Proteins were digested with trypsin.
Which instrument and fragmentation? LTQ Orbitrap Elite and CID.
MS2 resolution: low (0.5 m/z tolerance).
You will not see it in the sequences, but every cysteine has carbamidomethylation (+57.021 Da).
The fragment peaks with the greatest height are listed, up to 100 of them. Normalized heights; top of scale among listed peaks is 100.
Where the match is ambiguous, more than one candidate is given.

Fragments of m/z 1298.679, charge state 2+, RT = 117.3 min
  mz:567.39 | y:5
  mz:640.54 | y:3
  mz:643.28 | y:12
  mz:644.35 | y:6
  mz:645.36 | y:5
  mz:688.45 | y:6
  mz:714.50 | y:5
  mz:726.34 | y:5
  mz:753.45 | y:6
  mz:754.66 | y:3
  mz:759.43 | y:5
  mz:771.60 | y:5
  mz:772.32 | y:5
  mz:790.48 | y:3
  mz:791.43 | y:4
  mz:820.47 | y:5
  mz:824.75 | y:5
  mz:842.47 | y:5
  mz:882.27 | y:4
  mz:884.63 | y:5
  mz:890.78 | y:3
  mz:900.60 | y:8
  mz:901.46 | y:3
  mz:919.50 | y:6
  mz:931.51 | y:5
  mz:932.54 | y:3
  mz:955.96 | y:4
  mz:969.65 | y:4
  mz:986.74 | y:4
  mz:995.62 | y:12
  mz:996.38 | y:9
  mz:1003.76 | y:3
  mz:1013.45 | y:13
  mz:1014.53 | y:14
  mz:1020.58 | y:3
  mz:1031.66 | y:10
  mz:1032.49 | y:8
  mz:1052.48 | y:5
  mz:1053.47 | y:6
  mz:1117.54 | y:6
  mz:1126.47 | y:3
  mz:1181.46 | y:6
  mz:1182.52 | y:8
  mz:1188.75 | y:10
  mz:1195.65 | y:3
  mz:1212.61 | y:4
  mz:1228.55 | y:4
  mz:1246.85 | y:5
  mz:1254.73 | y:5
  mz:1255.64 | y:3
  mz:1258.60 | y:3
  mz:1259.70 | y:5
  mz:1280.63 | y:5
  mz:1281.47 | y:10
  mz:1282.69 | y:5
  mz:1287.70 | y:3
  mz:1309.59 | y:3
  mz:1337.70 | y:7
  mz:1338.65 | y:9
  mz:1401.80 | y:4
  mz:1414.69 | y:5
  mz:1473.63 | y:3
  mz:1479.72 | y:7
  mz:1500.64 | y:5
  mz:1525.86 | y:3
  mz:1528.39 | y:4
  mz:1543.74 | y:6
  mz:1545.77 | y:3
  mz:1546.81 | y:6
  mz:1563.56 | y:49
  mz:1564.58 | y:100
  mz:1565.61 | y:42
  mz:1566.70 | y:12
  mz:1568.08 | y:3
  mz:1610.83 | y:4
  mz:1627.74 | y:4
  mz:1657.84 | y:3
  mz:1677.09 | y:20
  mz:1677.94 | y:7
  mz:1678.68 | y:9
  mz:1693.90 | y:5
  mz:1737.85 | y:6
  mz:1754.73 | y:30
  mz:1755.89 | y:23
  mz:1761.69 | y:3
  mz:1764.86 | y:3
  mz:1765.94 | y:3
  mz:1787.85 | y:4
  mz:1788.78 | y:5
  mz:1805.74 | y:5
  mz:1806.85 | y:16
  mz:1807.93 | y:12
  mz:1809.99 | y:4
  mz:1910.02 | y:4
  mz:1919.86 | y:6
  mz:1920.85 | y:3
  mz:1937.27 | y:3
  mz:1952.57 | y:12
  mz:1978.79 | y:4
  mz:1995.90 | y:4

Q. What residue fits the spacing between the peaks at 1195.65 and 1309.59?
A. The two peaks differ by 113.94; this matches asparagine (N), residue mass 114.04.

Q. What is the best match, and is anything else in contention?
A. VNTIEERPGGAANVAMNIASLGANAR
Estimated probability: 99%

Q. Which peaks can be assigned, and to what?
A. 1754.73 = y19+; 1755.89 = y19+ iso1; 1188.75 = y12+; 1479.72 = b15+; 1737.85 = y19-NH3+; 1117.54 = y11+; 1053.47 = b10+; 688.45 = y7+; 1543.74 = y16+; 842.47 = b7+; 759.43 = y8+; 1401.80 = y14+; 1610.83 = b16+; 1995.90 = b20+; 1309.59 = b13+; 1195.65 = b12+; 1657.84 = y18+; 1287.70 = y13+; 1525.86 = y16-H2O+